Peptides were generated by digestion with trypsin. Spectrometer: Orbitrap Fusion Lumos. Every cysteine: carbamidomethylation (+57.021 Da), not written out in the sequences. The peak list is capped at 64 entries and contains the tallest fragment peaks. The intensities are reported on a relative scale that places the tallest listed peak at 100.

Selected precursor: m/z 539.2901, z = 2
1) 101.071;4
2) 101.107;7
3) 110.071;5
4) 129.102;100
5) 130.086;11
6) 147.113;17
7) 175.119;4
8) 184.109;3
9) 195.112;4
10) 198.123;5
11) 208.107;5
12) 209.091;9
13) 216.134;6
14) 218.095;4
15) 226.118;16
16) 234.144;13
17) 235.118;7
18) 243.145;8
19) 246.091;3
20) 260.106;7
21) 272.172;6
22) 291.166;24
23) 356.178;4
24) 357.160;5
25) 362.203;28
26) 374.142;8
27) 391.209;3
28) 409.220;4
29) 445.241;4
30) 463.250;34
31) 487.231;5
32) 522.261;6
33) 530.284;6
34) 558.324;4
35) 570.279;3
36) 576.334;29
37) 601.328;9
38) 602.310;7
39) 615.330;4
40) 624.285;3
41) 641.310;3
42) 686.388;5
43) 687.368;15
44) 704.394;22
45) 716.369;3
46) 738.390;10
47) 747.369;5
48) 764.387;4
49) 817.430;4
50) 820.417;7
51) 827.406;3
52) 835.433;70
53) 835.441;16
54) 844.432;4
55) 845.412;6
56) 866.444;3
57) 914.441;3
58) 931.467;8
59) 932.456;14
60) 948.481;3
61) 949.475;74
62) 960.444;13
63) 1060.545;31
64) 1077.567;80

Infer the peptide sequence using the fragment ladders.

For the precursor at m/z 539.2901 in charge state 2+, the neutral mass is 1076.566 Da.

Beginning at water plus a proton (19.018), read the y ions from the C-terminus:
y1 147.113: +128.095 = K
y2 234.144: +87.031 = S
y3 291.166: +57.022 = G
y4 362.203: +71.037 = A
y5 463.250: +101.047 = T
y6 576.334: +113.084 = L/I
y7 704.394: +128.060 = Q
y8 835.433: +131.039 = M
y9 949.475: +114.042 = N
From the final y ion to the full peptide (MH+): 128.10 = K

b ladder, read from the N-terminal end, beginning with a proton (1.007):
b2 243.145: +242.138 = maybe E + L/I, or K + N; order not shown
b? 615.330: +372.185 = a gap, left open
b? 716.369: +101.039 = T
b? 844.432: +128.063 = maybe Q, or A + G; order not shown
b? 931.467: +87.035 = S
Beyond the last b ion, up to the whole peptide (MH+, less water): 128.10 = K

The assignment is KNMQLTAGSK, and calculation gives its mass as 1076.565 Da. Telling L from I takes more than these masses.

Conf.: secure, 99%
Matched peaks:
* 147.113 = y1
* 234.144 = y2
* 291.166 = y3
* 362.203 = y4
* 463.250 = y5
* 576.334 = y6
* 704.394 = y7
* 835.433 = y8
* 949.475 = y9
* 243.145 = b2
* 615.330 = b5
* 716.369 = b6
* 844.432 = b8
* 931.467 = b9
* 129.102 = y1-18
* 130.086 = y1-17
* 216.134 = y2-18
* 445.241 = y5-18
* 558.324 = y6-18
* 686.388 = y7-18
* 687.368 = y7-17
* 817.430 = y8-18
* 932.456 = y9-17
* 226.118 = b2-17
* 356.178 = b3-18
* 357.160 = b3-17
* 827.406 = b8-17
* 914.441 = b9-17
* 101.107 = a1
* 530.284 = precursor-18^2+
* 1077.567 = precursor
* 218.095 = internal NM-28
* 246.091 = internal NM
* 260.106 = internal MQ
* 487.231 = internal NMQL
* 101.071 = immonium Q